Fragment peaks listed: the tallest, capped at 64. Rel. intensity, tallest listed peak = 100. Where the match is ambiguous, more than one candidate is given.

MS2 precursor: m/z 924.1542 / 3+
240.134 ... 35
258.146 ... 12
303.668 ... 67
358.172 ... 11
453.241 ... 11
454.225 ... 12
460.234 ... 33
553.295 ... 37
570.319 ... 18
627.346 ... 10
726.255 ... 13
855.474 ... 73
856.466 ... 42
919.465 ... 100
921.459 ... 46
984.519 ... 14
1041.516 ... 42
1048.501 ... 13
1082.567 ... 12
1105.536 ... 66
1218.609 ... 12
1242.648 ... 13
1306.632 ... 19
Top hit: GSLVNVGEAVGVIAAQSIGEPGTQLTM(+15.99)R - 0.90
Chemical formula: C117H200N34O41S
Error: +2.8 ppm
Explained intensity: 54%
Bonds covered: 8 of 27
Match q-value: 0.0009
Ions assigned:
240.134 → b3-H2O
258.146 → b3
358.172 → int AAQS
453.241 → b5-H2O
454.225 → b5-NH3
460.234 → y8 2+
553.295 → b6-NH3
570.319 → b6
627.346 → b7
919.465 → y8
1048.501 → y9
1082.567 → b12
1105.536 → y10
1218.609 → y11

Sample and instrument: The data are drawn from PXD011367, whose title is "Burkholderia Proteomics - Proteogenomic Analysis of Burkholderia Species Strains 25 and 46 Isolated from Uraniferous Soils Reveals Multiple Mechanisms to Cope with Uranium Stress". The sample originates from Burkholderia sp. H5.7(2011). Sample conditions: strain: SRS-46; genome: SAMN08567954; material: cells; treatment: untreated (no uranium); dose: 0 µM uranium; time: 1 day; medium: 4 M medium with 0.04% yeast extract. Proteins were digested with trypsin. Spectra were acquired on Q Exactive.